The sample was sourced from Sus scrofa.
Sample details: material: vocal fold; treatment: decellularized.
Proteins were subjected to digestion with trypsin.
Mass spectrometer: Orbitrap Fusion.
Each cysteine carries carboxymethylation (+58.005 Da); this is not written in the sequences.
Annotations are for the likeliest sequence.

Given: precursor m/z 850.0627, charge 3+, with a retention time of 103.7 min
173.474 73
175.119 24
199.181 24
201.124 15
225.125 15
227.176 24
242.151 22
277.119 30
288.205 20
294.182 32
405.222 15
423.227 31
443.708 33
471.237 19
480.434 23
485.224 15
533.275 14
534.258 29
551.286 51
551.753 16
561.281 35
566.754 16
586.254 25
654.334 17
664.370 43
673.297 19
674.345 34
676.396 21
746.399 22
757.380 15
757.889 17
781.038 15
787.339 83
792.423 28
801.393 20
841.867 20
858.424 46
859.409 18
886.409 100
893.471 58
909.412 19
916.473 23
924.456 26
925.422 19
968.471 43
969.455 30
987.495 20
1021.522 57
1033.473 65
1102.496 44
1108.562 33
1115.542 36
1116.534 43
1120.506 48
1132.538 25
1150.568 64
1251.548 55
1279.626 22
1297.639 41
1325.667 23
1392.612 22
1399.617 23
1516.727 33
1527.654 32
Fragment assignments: y2 +FK 294.182, y3 +E 423.227, y4 +Q 551.286, y5 +I 664.370, y6 +Q 792.423, y7 +T 893.471, y8 +Q 1021.522, y9 +E 1150.568, y10 +F 1297.639, b5 471.237, b6 +N(deam) 586.254, b7 +S 673.297, b8 +N 787.339, b9 +V 886.409, b9 2+ 443.708, b10 +F 1033.473, b11 +S 1120.506, b12 +M 1251.548, b14 +FE 1527.654, y4-H2O 533.275, y4-NH3 534.258, y10-H2O 1279.626, b11-H2O 1102.496, b11-H2O 2+ 551.753, int. QI 242.151, int. FE 277.119
Best candidate: RADGAN(deam)SNVFSMFEQTQIQEFK
Probability: 95%
Precursor error: -1.5 ppm
Share of listed intensity explained: 52%
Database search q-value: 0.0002
Protein match: MYL2 (MYL2, Q8MHY0)
Protein's organism: Sus scrofa
Precursor neutral mass: 2547.166 Da